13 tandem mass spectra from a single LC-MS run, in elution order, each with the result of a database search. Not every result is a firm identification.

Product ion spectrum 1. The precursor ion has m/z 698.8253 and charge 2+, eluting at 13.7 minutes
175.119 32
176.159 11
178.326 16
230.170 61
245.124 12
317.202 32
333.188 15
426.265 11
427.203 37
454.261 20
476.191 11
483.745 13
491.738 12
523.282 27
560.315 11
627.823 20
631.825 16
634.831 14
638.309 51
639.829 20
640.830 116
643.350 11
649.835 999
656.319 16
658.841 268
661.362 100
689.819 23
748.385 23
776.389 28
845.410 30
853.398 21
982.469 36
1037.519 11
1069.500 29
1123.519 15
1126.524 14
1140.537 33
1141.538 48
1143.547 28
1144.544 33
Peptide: [TMT6plex]-SHS[Phospho]DTNIASR [very strong, 99%]
Share of listed intensity explained: 69%; Cleavages seen: 8 of 9; Precursor neutral mass: 1395.636 Da
Labelled peaks: 175.119 y1; 230.170 intact tag; 245.124 y2-NH3; 317.202 b1; 333.188 y3; 426.265 a2; 427.203 b6-H3PO4++; 454.261 b2; 476.191 b6++; 483.745 b7-H3PO4++; 491.738 y9-H3PO4++; 523.282 b3-H3PO4; 560.315 y5; 638.309 b4-H3PO4; 643.350 y6-H2O; 649.835 precursor-H3PO4++; 661.362 y6; 689.819 precursor-H2O++; 776.389 y7; 845.410 y8-H3PO4; 853.398 b6-H3PO4; 982.469 y9-H3PO4; 1037.519 b8-H3PO4

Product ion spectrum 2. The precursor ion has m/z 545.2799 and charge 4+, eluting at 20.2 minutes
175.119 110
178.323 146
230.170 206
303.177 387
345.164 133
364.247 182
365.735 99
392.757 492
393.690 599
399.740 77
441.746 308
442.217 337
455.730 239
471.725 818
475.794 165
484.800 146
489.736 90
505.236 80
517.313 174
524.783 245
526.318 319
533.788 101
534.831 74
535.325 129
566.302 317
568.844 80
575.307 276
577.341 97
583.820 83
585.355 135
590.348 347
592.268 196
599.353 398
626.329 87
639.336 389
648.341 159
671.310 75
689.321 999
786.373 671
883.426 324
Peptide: [TMT6plex]-K[TMT6plex]AS[Phospho]GPSTQPPPSSDGAR [very strong, 99%]
Share of listed intensity explained: 67%; Cleavages seen: 9 of 16; Precursor neutral mass: 2177.090 Da
Labelled peaks: 175.119 y1; 230.170 intact tag; 303.177 y3; 345.164 y7++; 364.247 b3-H3PO4++; 392.757 b4-H3PO4++; 393.690 y8++; 441.746 b4++; 442.217 y9++; 484.800 b6-H3PO4++; 505.236 y5; 524.783 b6-H2O++; 533.788 b6++; 535.325 b7-H3PO4++; 575.307 b7-H2O++; 592.268 y6; 599.353 b8-H3PO4++; 639.336 b8-H2O++; 648.341 b8++; 671.310 y7-H2O; 689.321 y7; 786.373 y8; 883.426 y9

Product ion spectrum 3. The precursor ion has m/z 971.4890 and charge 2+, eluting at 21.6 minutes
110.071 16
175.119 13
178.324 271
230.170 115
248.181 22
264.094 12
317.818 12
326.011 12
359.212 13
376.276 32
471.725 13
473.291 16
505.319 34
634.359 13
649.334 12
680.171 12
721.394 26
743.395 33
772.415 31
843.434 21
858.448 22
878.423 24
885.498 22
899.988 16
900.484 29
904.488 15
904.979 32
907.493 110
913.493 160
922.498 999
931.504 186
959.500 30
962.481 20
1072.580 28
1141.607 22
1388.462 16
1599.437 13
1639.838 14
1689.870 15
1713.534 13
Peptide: [TMT6plex]-ERTSS[Phospho]LTHSEEK[TMT6plex] [moderate, 70%]; alternatively [TMT6plex]-ERTS[Phospho]SLTHSEEK[TMT6plex] [very weak, 20%]; alternatively [TMT6plex]-ERT[Phospho]SSLTHSEEK[TMT6plex] [very weak, 10%]
The doubt is over which residue is modified.
Precursor neutral mass: 1940.963 Da
Labelled peaks (top candidate): 110.071 imm. H; 230.170 intact tag; 359.212 b1; 376.276 y1; 505.319 y2; 634.359 y3; 721.394 y4; 743.395 y11-H3PO4++; 772.415 b5-H3PO4; 858.448 y5; 885.498 b6-H3PO4; 922.498 precursor-H3PO4++; 959.500 y6; 962.481 precursor-H2O++; 1072.580 y7; 1141.607 y8-H3PO4

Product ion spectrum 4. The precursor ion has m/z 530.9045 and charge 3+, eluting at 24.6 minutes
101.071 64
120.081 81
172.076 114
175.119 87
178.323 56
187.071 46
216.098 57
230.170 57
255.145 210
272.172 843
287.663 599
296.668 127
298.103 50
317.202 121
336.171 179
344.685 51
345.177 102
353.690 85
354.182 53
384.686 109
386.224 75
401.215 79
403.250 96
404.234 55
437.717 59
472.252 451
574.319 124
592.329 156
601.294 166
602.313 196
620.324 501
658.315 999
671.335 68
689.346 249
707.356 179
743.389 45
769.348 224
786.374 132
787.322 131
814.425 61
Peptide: [TMT6plex]-SSS[Phospho]FSQGEAEPR [strong, 90%]
Share of listed intensity explained: 65%; Cleavages seen: 9 of 11; Precursor neutral mass: 1589.692 Da
Labelled peaks: 101.071 imm. Q; 120.081 imm. F; 175.119 y1; 187.071 int(GE); 216.098 int(SQ); 230.170 intact tag; 255.145 y2-NH3; 272.172 y2; 317.202 b1; 384.686 y7-H2O++; 386.224 b2-H2O; 401.215 y3; 404.234 b2; 472.252 y4; 601.294 y5; 620.324 b4-H3PO4; 658.315 y6; 707.356 b5-H3PO4; 769.348 y7-NH3; 786.374 y7; 787.322 b5-H2O

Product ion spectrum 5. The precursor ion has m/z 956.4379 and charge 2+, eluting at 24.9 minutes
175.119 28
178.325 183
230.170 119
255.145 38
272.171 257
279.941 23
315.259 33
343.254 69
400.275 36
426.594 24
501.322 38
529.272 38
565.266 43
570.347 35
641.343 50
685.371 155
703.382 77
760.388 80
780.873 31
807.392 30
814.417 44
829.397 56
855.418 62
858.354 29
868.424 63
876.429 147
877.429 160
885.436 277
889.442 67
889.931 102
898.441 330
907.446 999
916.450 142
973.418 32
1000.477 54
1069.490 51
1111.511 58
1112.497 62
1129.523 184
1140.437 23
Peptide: [TMT6plex]-LGTS[Phospho]DGEEERQEPR [strong, 95%]
Share of listed intensity explained: 53%; Cleavages seen: 9 of 13; Precursor neutral mass: 1910.861 Da
Labelled peaks: 175.119 y1; 230.170 intact tag; 255.145 y2-NH3; 272.171 y2; 315.259 a1; 343.254 b1; 400.275 b2; 501.322 b3; 529.272 y4; 565.266 y9++; 570.347 b4-H3PO4; 685.371 y5; 814.417 y6; 907.446 precursor-H3PO4++; 1000.477 b8-H3PO4; 1111.511 y9-H2O; 1112.497 y9-NH3; 1129.523 y9

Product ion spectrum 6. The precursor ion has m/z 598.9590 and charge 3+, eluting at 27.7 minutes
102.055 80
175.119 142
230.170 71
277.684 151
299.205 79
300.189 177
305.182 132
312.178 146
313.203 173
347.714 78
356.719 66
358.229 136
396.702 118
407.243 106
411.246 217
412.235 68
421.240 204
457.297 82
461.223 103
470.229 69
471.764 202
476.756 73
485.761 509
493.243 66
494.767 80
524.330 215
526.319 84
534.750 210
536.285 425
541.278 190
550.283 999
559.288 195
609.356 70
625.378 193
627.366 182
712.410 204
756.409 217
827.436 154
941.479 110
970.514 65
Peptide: [TMT6plex]-QVS[Phospho]TENDSTLVHR [moderate, 80%]; alternatively [TMT6plex]-QVST[Phospho]ENDSTLVHR [very weak, 15%]
The doubt is over which residue is modified.
Precursor neutral mass: 1793.855 Da
Labelled peaks (top candidate): 102.055 imm. E; 175.119 y1; 230.170 intact tag; 312.178 y2; 358.229 b1; 411.246 y3; 457.297 b2; 524.330 y4; 526.319 b3-H3PO4; 625.378 y5; 627.366 b4-H3PO4; 712.410 y6; 756.409 b5-H3PO4; 827.436 y7; 941.479 y8

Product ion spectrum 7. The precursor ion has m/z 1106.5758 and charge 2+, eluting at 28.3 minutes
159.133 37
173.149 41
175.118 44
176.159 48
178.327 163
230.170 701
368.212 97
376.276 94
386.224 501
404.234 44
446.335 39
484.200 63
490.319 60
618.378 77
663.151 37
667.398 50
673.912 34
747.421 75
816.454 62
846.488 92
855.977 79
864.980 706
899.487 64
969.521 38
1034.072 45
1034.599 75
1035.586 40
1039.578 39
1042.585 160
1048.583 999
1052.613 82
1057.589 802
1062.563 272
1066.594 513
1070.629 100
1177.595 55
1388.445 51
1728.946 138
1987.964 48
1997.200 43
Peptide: [TMT6plex]-SS[Phospho]PPK[TMT6plex]DSEVEQNK[TMT6plex] [very strong, 99%]
Share of listed intensity explained: 59%; Cleavages seen: 9 of 12; Precursor neutral mass: 2211.137 Da
Labelled peaks: 230.170 intact tag; 376.276 y1; 386.224 b2-H3PO4; 484.200 b2; 490.319 y2; 618.378 y3; 667.398 int(PPK[TMT6plex]D); 747.421 y4; 816.454 y10++; 846.488 y5; 855.977 y11-H2O++; 864.980 y11++; 899.487 y12-H3PO4++; 1052.613 b6-H3PO4; 1057.589 precursor-H3PO4++; 1062.563 y7; 1177.595 y8; 1728.946 y11

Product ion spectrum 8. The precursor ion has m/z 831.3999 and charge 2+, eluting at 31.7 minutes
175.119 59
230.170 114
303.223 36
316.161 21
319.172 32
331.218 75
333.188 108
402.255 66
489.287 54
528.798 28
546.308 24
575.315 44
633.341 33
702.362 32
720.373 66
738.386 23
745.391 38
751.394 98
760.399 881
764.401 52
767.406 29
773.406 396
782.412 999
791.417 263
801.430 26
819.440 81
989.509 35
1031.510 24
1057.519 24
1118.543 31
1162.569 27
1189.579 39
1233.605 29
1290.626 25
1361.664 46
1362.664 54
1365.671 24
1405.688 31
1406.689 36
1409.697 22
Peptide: [TMT6plex]-TASGSSVTS[Phospho]LEGTR [moderate, 75%]; alternatively [TMT6plex]-TASGSSVT[Phospho]SLEGTR [very weak, 20%]
The doubt is over which residue is modified.
Precursor neutral mass: 1660.785 Da
Labelled peaks (top candidate): 175.119 y1; 230.170 intact tag; 303.223 a1; 316.161 y3-NH3; 331.218 b1; 333.188 y3; 402.255 b2; 489.287 b3; 546.308 b4; 575.315 y5; 633.341 b5; 702.362 b6-H2O; 720.373 b6; 782.412 precursor-H3PO4++; 801.430 b7-H2O; 819.440 b7; 989.509 b9-H3PO4; 1162.569 y12-H3PO4; 1233.605 y13-H3PO4

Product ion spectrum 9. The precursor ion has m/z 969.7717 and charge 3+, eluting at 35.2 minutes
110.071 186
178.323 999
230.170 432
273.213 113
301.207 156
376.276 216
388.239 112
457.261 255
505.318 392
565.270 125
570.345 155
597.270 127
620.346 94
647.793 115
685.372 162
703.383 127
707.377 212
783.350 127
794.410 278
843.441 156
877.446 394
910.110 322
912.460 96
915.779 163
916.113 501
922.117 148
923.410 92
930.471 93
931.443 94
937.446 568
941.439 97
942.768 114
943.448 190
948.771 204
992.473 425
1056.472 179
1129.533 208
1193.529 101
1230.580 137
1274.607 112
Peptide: [TMT6plex]-ASS[Phospho]IDSASNTELQTHDM[Oxidation]SSDEK[TMT6plex] [strong, 95%]
Share of listed intensity explained: 60%; Cleavages seen: 12 of 21; Precursor neutral mass: 2906.293 Da
Labelled peaks: 110.071 imm. H; 230.170 intact tag; 273.213 a1; 301.207 b1; 376.276 y1; 388.239 b2; 457.261 b3-H3PO4; 505.318 y2; 565.270 y8-CH4SO++; 570.345 b4-H3PO4; 597.270 y8++; 620.346 y3; 647.793 y9++; 685.372 b5-H3PO4; 707.377 y4; 783.350 b5; 794.410 y5; 843.441 b7-H3PO4; 877.446 y6-CH4SO; 923.410 b7-H2O; 930.471 b8-H3PO4; 941.439 y6; 992.473 y7-CH4SO; 1056.472 y7; 1129.533 y8-CH4SO; 1193.529 y8; 1230.580 y9-CH4SO; 1274.607 b11-H3PO4

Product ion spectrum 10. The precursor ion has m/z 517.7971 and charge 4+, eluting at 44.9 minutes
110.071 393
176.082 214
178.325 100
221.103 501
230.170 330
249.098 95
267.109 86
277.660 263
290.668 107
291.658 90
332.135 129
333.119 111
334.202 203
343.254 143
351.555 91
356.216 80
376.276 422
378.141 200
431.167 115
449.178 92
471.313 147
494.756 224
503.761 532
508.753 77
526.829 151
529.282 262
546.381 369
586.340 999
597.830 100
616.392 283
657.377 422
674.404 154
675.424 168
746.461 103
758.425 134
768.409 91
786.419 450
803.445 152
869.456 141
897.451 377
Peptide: [TMT6plex]-DTT[Phospho]PIK[TMT6plex]QAEGIK[TMT6plex] [moderate, 70%]; alternatively [TMT6plex]-DT[Phospho]TPIK[TMT6plex]QAEGIK[TMT6plex] [very weak, 25%]
The doubt is over which residue is modified.
Precursor neutral mass: 2067.159 Da
Labelled peaks (top candidate): 230.170 intact tag; 376.276 y1; 529.282 b3-H3PO4; 546.381 y3; 597.830 b6++; 616.392 y7++; 675.424 y4; 746.461 y5

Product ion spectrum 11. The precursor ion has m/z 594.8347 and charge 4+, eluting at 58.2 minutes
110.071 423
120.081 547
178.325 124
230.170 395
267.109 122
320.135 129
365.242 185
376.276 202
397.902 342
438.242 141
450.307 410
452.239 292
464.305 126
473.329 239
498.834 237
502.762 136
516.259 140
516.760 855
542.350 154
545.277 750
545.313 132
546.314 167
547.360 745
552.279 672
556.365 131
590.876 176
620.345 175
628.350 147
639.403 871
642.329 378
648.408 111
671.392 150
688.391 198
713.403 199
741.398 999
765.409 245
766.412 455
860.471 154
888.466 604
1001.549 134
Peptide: [TMT6plex]-AEDPVFLPSPPS[Phospho]K[TMT6plex]PK[TMT6plex] [very strong, 98%]
Share of listed intensity explained: 59%; Cleavages seen: 8 of 14; Precursor neutral mass: 2375.310 Da
Labelled peaks: 120.081 imm. F; 230.170 intact tag; 376.276 y1; 397.902 y6+++; 450.307 y4-H3PO4++; 473.329 y2; 498.834 y5-H3PO4++; 545.277 b3; 547.360 y6-H3PO4++; 590.876 y7-H3PO4++; 639.403 y8-H3PO4++; 642.329 b4; 688.391 y8++; 713.403 a5; 741.398 b5; 860.471 a6; 888.466 b6; 1001.549 b7

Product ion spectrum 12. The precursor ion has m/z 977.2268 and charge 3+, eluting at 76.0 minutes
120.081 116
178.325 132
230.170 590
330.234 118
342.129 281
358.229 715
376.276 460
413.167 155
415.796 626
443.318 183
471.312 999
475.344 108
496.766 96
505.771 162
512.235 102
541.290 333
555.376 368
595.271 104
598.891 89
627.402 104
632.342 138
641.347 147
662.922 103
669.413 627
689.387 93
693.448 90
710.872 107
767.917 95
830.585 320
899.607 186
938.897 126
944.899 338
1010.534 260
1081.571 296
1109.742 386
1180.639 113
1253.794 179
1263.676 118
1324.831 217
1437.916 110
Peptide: [TMT6plex]-QIPTPEDAVTILAGSPLS[Phospho]PK[TMT6plex]K[TMT6plex] [very strong, 99%]
Share of listed intensity explained: 78%; Cleavages seen: 8 of 20; Precursor neutral mass: 2928.659 Da
Labelled peaks: 230.170 intact tag; 330.234 a1; 342.129 int(PED); 358.229 b1; 376.276 y1; 413.167 int(PEDA); 415.796 y3++; 443.318 a2; 471.312 b2; 512.235 int(PEDAV); 555.376 y6-H3PO4++; 598.891 y7-H3PO4++; 627.402 y8-H3PO4++; 662.922 y9-H3PO4++; 669.413 b4; 830.585 y3; 899.607 y4-H3PO4; 1010.534 b7; 1081.571 b8; 1109.742 y6-H3PO4; 1180.639 b9; 1253.794 y8-H3PO4; 1263.676 b10-H2O; 1324.831 y9-H3PO4; 1437.916 y10-H3PO4

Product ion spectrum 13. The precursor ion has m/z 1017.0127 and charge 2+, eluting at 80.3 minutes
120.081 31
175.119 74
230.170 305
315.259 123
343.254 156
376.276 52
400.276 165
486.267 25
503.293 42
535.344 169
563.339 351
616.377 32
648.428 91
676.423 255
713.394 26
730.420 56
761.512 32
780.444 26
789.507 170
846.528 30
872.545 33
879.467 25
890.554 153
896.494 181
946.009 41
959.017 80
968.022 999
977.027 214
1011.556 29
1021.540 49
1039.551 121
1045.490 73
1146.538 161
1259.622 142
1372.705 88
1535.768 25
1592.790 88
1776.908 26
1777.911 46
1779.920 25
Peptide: [TMT6plex]-LGYILTC[Methylthio]PS[Phospho]NLGTGLR [very strong, 99%]
Share of listed intensity explained: 88%; Cleavages seen: 11 of 15; Precursor neutral mass: 2032.011 Da
Labelled peaks: 175.119 y1; 230.170 intact tag; 315.259 a1; 343.254 b1; 400.276 b2; 486.267 y5-NH3; 503.293 y5; 535.344 a3; 563.339 b3; 616.377 y6; 648.428 a4; 676.423 b4; 713.394 y7-NH3; 730.420 y7; 761.512 a5; 789.507 b5; 872.545 b6-H2O; 890.554 b6; 896.494 y9-H3PO4; 968.022 precursor-H3PO4++; 1011.556 a7; 1021.540 b7-H2O; 1039.551 b7; 1045.490 y10-H3PO4; 1146.538 y11-H3PO4; 1259.622 y12-H3PO4; 1372.705 y13-H3PO4; 1535.768 y14-H3PO4; 1592.790 y15-H3PO4

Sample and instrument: The specimen is from Mus musculus. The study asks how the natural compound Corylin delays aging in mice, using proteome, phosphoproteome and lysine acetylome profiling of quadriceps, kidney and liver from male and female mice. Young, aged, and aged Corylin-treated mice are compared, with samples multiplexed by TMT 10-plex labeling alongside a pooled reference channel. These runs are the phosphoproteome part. Recorded for this sample: strain: C57BL/6J; material: quadriceps muscle; extract: TiO2 phosphopeptide enrichment (acetyl-lysine flow-through); sex: male; mixed groups: young, aged, aged + Corylin, pooled reference. Proteolysis was carried out with trypsin. MS used: Orbitrap Fusion Lumos.